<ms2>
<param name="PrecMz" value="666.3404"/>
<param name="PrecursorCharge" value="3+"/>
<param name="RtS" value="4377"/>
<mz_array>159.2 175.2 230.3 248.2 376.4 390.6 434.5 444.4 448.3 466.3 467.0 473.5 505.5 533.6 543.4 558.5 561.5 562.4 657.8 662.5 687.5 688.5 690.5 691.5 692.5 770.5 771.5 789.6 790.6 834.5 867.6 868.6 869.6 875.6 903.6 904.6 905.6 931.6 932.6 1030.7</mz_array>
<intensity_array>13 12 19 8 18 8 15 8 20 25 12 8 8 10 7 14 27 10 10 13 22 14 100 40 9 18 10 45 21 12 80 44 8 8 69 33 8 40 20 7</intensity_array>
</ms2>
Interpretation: [+229.1629]-SMLEVNYPM[+15.9949]ENGIVR
ID confidence: 99%
Elemental formula: C83[13C]4H142N21[15N]O27S2 | Calculated monoisotopic mass: 1995.9961 Da | Precursor error: +1.6 ppm | Share of listed intensity explained: 63% | Bond coverage: 11 of 14 | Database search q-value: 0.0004
Ion assignments: 175.2 [y1] | 444.4 [y4] | 558.5 [y5] | 687.5 [y6] | 834.5 [y7] | 931.6 [y8] | 466.3 [y8(2+)] | 448.3 [b2] | 561.5 [b3] | 690.5 [b4] | 789.6 [b5] | 903.6 [b6] | 543.4 [b3-H2O] | 662.5 [a4] | 875.6 [a6] | 562.4 [b3 isotope] | 691.5 [b4 isotope] | 790.6 [b5 isotope] | 904.6 [b6 isotope] | 932.6 [y8 isotope]

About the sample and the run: The analysed material came from Homo sapiens. The proteins were cleaved with trypsin. Spectra from Orbitrap Fusion, fragmentation method HCD. Fragment m/z values are accurate only to about 0.5.